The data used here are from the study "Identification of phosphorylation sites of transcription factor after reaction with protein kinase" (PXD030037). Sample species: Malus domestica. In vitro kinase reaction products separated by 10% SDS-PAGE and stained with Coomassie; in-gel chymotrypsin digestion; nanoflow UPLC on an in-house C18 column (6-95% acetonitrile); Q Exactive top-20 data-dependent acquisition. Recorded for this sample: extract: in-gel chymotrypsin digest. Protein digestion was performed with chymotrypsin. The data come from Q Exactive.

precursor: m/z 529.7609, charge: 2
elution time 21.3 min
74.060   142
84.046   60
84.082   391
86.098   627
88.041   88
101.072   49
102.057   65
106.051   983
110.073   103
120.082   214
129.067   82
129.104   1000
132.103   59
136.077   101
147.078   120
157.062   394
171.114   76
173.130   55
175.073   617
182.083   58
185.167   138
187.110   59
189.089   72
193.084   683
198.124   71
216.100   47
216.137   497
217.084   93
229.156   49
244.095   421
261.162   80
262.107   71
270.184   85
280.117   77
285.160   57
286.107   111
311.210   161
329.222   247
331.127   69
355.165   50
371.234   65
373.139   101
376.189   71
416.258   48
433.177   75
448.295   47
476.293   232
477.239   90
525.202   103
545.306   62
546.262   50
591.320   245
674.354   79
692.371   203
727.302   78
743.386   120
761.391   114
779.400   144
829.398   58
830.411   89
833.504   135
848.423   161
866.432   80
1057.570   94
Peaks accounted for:
106.051 y1 +S
193.084 y2 +S
280.117 y3 +S
216.137 b2 +SK
329.222 b3 +I
476.293 b4 +F
591.320 b5 +D
692.371 b6 +T
779.400 b7 +S
866.432 b8 +S
477.239 b9(2+) +S
88.041 y1-H2O
175.073 y2-H2O
262.107 y3-H2O
198.124 b2-H2O
311.210 b3-H2O
674.354 b6-H2O
761.391 b7-H2O
848.423 b8-H2O
448.295 a4
189.089 int TS
217.084 int DT
261.162 int IF
376.189 int IFD
74.060 immonium T
84.082 immonium K-NH3
86.098 immonium L/I
120.082 immonium F
Top candidate: SKIFDTSSSS
Reliability: 0.99
Modifications: none; Formula: C44H71N11O19; Theoretical neutral mass: 1057.4928 Da; Cleavages seen: 8 of 9; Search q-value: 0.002; Neutral mass: 1057.507 Da; Order taken from the database: S1-K2